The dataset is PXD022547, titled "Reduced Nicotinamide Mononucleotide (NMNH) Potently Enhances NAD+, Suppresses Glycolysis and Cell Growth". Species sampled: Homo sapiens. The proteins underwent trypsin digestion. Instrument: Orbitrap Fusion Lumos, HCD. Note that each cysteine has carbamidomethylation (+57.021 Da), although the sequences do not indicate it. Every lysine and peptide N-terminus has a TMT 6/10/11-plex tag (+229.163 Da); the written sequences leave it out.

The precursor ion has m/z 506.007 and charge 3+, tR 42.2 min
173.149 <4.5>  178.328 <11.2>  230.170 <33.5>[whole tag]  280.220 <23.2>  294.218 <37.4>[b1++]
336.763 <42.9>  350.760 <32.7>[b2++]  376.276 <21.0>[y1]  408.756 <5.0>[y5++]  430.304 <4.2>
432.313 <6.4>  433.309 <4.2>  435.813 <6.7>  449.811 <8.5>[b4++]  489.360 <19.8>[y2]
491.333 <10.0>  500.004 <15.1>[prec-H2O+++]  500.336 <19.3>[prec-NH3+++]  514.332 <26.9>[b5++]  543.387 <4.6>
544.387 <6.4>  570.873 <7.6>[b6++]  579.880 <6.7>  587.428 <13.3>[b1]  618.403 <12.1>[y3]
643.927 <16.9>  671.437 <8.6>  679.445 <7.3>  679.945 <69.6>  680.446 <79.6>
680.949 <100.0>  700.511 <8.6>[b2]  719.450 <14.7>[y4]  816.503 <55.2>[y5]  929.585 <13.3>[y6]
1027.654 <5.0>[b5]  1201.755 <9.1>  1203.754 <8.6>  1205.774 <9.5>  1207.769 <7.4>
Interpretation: KLPTELK [55%]; or KLPTLEK [20%]
Two adjacent residues could be the other way round.
Neutral mass: 1514.999 Da